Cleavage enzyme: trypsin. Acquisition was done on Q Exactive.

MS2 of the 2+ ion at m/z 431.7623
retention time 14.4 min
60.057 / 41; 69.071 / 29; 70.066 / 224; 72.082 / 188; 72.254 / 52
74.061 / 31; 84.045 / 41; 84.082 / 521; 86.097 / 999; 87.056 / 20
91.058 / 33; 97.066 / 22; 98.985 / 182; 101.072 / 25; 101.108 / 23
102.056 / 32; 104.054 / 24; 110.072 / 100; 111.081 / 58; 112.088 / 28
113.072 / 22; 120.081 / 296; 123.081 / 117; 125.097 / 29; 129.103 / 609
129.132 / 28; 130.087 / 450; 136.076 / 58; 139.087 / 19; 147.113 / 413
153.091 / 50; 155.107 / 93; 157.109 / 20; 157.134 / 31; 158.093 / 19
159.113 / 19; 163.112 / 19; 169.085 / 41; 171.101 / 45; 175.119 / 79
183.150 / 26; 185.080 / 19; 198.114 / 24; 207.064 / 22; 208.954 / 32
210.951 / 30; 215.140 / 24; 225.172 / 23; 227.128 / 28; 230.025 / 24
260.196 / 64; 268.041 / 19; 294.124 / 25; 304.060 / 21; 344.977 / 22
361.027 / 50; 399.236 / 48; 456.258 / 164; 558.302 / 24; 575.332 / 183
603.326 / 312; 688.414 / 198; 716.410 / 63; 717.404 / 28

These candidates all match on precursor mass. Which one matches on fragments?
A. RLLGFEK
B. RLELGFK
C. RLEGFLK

The peptide is RLEGFLK (C).

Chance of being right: 95%
Peak assignments: y1 (147.11), y2 (260.20), b3 (399.24), b4 (456.26), b5 (603.33), b6 (716.41), y1-H2O (129.10), y1-NH3 (130.09), a5 (575.33), a6 (688.41), imm(E-H2O) (84.05), imm(K-NH3) (84.08), imm(L/I) (86.10), imm(K) (101.11), imm(E) (102.06), imm(R-NH3) (112.09), imm(F) (120.08)